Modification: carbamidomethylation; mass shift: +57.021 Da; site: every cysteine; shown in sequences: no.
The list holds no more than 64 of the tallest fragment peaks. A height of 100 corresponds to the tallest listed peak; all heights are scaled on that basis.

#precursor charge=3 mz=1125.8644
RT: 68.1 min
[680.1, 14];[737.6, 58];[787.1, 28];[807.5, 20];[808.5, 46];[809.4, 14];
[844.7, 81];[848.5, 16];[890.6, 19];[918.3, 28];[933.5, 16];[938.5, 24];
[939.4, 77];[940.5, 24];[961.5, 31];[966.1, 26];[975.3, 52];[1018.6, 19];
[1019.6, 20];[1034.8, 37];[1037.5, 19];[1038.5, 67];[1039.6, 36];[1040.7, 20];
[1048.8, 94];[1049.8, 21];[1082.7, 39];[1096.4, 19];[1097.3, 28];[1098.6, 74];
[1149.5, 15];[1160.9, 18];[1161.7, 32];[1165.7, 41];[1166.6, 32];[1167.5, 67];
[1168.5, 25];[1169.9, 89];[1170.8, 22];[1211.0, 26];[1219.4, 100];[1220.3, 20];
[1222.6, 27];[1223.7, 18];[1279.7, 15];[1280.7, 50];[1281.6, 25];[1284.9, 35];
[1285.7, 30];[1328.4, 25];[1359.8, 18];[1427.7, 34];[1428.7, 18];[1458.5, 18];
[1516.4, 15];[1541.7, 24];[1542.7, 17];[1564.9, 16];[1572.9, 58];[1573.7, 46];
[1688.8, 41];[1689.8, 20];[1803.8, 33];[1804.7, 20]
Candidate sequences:
- GRFPLYNLGFGHNVDFNFLEVMSMENN[Deamidated]GR (confidence 65%)
- GRFPLYNLGFGHNVDFNFLEVMSMEN[Deamidated]NGR (confidence 15%)
Species: Homo sapiens
Precursor neutral mass: 3374.571 Da
Identified fragments (best match): 808.5 y7; 939.4 y8; 1038.5 y9; 1167.5 y10; 1280.7 y11; 1427.7 y12; 1541.7 y13; 1688.8 y14; 1803.8 y15; 848.5 b7; 961.5 b8; 1018.6 b9; 1165.7 b10; 1222.6 b11; 1359.8 b12; 787.1 b14^2; 844.7 b15^2; 918.3 b16^2; 975.3 b17^2; 1048.8 b18^2; 1169.9 b20^2; 1219.4 b21^2; 1284.9 b22^2; 1328.4 b23^2; 1458.5 b25^2; 1149.5 y10-H2O; 966.1 b17-H2O^2; 933.5 a8; 737.6 b13^2 or y19^3; 1572.9 b27^2 or b14; 809.4 y7 M+1; 940.5 y8 M+1; 1039.6 y9 M+1; 1166.6 b10 M+1; 1168.5 y10 M+1; 1223.7 b11 M+1; 1281.6 y11 M+1; 1428.7 y12 M+1; 1542.7 y13 M+1; 1689.8 y14 M+1; 1804.7 y15 M+1

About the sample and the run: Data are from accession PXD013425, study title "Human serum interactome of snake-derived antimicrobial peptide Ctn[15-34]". Taxon: Homo sapiens. Protease used: trypsin. Run on LTQ Orbitrap Velos, fragmented with CID. Fragment tolerance: 0.5 m/z.